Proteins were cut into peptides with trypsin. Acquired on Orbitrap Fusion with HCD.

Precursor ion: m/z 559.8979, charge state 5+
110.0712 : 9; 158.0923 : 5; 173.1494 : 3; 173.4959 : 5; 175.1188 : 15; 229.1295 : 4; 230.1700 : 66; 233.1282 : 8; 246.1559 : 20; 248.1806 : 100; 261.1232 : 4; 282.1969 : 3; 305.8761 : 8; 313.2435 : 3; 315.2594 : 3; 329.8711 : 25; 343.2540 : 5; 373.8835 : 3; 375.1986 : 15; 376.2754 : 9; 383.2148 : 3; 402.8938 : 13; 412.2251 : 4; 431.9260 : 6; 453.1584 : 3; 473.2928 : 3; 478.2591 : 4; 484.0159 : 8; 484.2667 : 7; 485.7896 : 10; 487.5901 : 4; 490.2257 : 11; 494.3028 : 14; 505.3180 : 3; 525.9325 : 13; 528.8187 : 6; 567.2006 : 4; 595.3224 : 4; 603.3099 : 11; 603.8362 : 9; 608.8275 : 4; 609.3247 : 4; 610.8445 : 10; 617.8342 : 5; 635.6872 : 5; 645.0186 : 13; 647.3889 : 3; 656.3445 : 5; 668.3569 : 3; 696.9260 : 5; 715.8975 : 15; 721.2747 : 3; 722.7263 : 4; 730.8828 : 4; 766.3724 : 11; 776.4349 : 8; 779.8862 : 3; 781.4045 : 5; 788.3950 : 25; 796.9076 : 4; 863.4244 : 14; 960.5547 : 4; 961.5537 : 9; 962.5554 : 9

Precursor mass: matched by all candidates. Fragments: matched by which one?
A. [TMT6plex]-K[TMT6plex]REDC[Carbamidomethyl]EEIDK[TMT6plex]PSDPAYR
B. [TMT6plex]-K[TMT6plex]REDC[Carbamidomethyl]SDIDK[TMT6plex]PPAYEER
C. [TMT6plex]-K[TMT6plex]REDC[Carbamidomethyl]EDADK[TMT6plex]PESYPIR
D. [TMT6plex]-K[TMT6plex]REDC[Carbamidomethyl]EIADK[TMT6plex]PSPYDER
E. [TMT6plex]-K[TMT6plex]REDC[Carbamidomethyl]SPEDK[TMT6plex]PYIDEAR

E

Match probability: 0.99
Fragment annotation:
ion	m/z
y1-NH3	158.0923
y1	175.1188
y2-NH3	229.1295
tag ion	230.1700
int(PY-CO)	233.1282
y2	246.1559
int(PY)	261.1232
b4^3+	329.8711
y3	375.1986
b5^3+	383.2148
b6^3+	412.2251
int(DK[TMT6plex])	473.2928
b4-NH3^2+	485.7896
b8^3+	487.5901
y4	490.2257
b4^2+	494.3028
b9^3+	525.9325
y5	603.3099
b6-H2O^2+	608.8275
b6-NH3^2+	609.3247
y8^2+	610.8445
b6^2+	617.8342
b10^3+	645.0186
y9^2+	668.3569
b8^2+	730.8828
y6	766.3724
b9-NH3^2+	779.8862
y11^2+	781.4045
b9^2+	788.3950
y7	863.4244